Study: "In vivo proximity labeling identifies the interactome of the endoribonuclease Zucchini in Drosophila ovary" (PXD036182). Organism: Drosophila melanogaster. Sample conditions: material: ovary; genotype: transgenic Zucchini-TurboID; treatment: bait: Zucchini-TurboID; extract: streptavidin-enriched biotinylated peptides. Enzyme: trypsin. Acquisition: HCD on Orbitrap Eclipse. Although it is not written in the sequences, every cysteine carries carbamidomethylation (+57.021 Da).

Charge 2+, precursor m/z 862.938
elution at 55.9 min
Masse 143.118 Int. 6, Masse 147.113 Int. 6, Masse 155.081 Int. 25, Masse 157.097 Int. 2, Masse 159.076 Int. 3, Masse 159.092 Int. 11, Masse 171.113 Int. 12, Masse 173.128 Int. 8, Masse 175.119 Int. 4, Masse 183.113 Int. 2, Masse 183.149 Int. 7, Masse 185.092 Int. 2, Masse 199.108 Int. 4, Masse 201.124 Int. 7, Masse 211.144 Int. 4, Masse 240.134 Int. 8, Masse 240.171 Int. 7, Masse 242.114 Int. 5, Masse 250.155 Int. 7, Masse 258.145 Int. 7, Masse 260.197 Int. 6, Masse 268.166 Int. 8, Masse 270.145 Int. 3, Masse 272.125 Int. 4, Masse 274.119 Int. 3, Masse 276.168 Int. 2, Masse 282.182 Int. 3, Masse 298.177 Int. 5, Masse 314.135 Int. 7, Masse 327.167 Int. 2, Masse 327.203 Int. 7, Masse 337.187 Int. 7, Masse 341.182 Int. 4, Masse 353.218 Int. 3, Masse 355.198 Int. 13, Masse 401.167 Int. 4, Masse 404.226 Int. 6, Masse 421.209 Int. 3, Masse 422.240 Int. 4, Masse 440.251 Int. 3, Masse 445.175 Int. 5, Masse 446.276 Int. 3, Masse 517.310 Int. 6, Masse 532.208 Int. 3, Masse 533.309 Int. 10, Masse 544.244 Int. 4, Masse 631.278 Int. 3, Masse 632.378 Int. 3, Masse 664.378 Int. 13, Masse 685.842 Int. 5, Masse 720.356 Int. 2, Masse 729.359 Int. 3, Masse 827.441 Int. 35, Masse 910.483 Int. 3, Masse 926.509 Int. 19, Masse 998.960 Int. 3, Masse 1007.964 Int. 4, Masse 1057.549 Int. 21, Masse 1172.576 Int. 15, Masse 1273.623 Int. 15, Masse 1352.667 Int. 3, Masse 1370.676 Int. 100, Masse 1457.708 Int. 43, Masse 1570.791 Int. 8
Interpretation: GPISPTDMVYFIQTR
Confidence in the match: almost certain, 99%
Calculated mass: 1723.8603 Da
Explained intensity: 80%
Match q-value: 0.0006
Measured neutral mass: 1723.861 Da
Cleavage: one end was not made by the enzyme
Order taken from the database: G1-P2
Peaks accounted for:
1370.68: y11
1457.71: y12
827.44: y6
155.08: b2
1057.55: y8
926.51: y7
1273.62: y10
1172.58: y9
355.20: b4
664.38: y5
171.11: int PT-CO
268.17: b3
173.13: int IS-CO
1570.79: y13
250.16: b3-H2O
327.20: a4
337.19: b4-H2O
183.15: int PI-CO
240.17: a3
314.14: int PTD
201.12: int IS
404.23: y3
517.31: y4
685.84: y11++
298.18: int PIS
445.18: int PTDM
199.11: int PT
401.17: int SPTD
544.24: int PTDMV
175.12: y1
211.14: int PI
1352.67: y11-H2O
729.36: y12++
157.10: int SP-CO
720.36: y12-H2O++
276.17: y2
183.11: int IS-H2O
185.09: int SP